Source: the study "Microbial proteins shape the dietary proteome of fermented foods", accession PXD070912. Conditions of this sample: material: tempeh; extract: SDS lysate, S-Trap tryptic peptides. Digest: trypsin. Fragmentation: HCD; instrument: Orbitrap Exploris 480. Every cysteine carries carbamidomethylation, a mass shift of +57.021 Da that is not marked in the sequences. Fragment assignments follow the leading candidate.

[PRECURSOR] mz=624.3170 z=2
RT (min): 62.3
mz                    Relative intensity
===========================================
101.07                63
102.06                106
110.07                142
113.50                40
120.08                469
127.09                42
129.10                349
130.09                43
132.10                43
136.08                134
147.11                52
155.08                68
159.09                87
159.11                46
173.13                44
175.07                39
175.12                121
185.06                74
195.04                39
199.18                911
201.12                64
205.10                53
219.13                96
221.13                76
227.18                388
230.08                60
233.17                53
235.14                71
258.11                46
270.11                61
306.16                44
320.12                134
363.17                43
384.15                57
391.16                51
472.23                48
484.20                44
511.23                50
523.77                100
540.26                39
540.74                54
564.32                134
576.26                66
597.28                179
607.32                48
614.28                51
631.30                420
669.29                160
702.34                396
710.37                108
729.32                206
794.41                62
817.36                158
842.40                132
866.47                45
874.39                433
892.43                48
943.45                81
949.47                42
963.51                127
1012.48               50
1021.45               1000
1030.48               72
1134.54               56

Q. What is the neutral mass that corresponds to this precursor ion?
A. Subtract 1.00728 from the m/z and multiply the result by 2: 1246.619 Da.

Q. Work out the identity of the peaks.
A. {"175.12": "y1 +R", "306.16": "y2 +M", "631.30": "y5 +PNN", "702.34": "y6 +A", "817.36": "y7 +D", "874.39": "y8 +G", "1021.45": "y9 +F", "511.23": "y9++", "1134.54": "y10 +I", "227.18": "b2 +II", "199.18": "a2", "205.10": "internal FG", "320.12": "internal FGD", "391.16": "internal FGDA", "120.08": "imm(F)"}

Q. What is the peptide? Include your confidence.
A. IIFGDAPNNMR - 99%

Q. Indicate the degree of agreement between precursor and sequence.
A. Expected m/z 624.3137; deviation +5.3 ppm.

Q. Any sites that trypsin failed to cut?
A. None present.

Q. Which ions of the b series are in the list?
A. b2.